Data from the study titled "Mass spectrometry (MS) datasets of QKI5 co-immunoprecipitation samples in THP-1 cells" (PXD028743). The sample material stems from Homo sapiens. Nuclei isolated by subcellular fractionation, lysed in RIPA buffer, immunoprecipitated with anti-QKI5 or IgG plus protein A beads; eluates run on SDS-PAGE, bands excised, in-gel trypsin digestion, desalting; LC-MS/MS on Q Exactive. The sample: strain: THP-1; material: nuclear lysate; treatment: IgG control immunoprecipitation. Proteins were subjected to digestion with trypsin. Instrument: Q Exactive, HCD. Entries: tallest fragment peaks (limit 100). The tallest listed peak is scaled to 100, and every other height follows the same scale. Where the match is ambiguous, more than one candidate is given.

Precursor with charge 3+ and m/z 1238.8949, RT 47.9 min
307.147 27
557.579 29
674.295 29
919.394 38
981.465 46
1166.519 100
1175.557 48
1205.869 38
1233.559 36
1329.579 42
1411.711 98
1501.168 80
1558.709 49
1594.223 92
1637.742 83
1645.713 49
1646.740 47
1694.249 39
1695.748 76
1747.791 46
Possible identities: {"TPQNSADC(+57.02)TYNLSSTLTLTSTQ(+0.98)YNSHKEYTC(+57.02)K": "80%", "TPQNSADC(+57.02)TYNLSSTLTLTSTQYN(+0.98)SHKEYTC(+57.02)K": "5%"}
Fragment annotation, taking the likeliest candidate: 307.147 is y(2) +C(+57.02)K, 1166.519 is y(9), 1329.579 is y(10) +Y, 1646.740 is y(13) +STQ(+0.98), 1747.791 is y(14) +T, 981.465 is y(16) 2+ +TL, 1175.557 is y(20) 2+, 1501.168 is y(25) 2+, 1558.709 is y(26) 2+ +D, 1594.223 is y(27) 2+ +A, 1637.742 is y(28) 2+ +S, 1645.713 is b(29)-NH3 2+, 1695.748 is b(30)-H2O 2+